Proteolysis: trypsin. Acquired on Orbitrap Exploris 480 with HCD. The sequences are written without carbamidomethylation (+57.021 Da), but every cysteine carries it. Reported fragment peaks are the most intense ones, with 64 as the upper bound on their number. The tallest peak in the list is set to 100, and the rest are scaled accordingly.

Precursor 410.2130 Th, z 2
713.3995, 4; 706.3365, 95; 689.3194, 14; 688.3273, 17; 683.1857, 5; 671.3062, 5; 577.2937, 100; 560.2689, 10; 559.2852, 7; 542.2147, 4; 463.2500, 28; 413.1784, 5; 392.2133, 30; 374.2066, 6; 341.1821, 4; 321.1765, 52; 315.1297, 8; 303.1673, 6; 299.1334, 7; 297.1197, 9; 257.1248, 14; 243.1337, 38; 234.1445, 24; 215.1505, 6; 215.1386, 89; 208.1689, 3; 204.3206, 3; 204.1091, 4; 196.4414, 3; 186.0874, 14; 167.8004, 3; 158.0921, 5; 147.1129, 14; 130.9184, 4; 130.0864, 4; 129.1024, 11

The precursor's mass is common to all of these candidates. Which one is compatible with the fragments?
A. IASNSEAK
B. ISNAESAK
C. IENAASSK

C (IENAASSK).

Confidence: 99%
Peak assignments: y1 = 147.11, y2 = 234.14, y3 = 321.18, y4 = 392.21, y5 = 463.25, y6 = 577.29, y7 = 706.34, b2 = 243.13, y1-H2O = 129.10, y1-NH3 = 130.09, y3-H2O = 303.17, y4-H2O = 374.21, y6-H2O = 559.29, y6-NH3 = 560.27, y7-H2O = 688.33, a2 = 215.14, int NA-CO = 158.09, int NA = 186.09, int NAA = 257.12, int ENA-H2O = 297.12, int ENA = 315.13